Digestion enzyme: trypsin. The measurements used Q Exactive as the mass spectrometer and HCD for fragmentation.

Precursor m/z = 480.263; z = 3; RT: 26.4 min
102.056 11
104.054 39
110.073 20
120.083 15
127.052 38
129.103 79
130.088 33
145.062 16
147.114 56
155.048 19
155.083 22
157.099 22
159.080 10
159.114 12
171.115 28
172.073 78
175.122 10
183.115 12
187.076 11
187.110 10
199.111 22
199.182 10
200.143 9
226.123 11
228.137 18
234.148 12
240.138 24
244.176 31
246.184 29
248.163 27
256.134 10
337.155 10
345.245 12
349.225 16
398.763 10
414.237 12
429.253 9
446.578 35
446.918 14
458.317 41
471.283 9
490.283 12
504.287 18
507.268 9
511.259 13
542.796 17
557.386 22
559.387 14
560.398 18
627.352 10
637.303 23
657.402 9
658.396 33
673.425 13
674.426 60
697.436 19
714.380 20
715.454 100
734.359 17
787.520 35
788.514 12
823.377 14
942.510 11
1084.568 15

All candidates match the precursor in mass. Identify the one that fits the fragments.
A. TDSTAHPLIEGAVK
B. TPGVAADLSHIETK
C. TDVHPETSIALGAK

Answer: B (TPGVAADLSHIETK). Matching the b and y ions to the spectrum gives 3 for A, 11 for B and 1 for C.

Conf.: very high, 99%
Ions assigned: y1 = 147.114 | y2 = 248.163 | y4 = 490.283 | y5 = 627.352 | y6 = 714.380 | y7(2+) = 414.237 | y8 = 942.510 | y9(2+) = 507.268 | y10 = 1084.568 | y10(2+) = 542.796 | y13(3+) = 446.578 | b2 = 199.111 | b3 = 256.134 | y1-H2O = 129.103 | y1-NH3 = 130.088 | a2 = 171.115 | a3 = 228.137 | internal-PGVAAD = 511.259 | immonium E = 102.056 | immonium H = 110.073